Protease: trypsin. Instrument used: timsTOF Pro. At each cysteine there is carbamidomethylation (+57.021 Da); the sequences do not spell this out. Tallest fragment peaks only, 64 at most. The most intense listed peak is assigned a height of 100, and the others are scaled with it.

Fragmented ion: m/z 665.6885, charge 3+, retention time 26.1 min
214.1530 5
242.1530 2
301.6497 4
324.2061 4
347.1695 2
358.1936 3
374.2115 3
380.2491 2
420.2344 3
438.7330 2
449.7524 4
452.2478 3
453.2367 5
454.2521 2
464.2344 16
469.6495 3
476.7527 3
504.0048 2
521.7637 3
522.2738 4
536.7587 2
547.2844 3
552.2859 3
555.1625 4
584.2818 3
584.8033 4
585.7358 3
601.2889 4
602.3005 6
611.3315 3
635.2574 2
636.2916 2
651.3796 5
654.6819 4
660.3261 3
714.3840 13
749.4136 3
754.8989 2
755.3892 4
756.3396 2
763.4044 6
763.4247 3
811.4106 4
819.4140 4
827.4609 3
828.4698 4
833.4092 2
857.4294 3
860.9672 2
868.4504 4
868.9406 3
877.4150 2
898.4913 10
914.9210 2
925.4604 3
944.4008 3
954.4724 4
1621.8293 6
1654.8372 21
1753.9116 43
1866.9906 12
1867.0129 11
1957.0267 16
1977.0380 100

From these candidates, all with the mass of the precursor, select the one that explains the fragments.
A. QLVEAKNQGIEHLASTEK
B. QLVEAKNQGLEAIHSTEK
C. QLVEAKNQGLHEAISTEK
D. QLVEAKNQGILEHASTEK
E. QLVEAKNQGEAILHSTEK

Option E.

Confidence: 99%
Peak annotations: y_4 (464.2344), y_5 (601.2889), y_6 (714.3840), y_7 (827.4609), y_8 (898.4913), y_8^2 (449.7524), y_14^2 (763.4044), y_15 (1654.8372), y_15^3 (552.2859), y_16 (1753.9116), y_17 (1866.9906), b_2 (242.1530), b_11^2 (584.8033), y_14-17^2 (754.8989), y_15-17^2 (819.4140), y_16-18^2 (868.4504), y_16-17^2 (868.9406), b_4-18 (452.2478), b_4-17 (453.2367), b_6-18 (651.3796), a_2 (214.1530)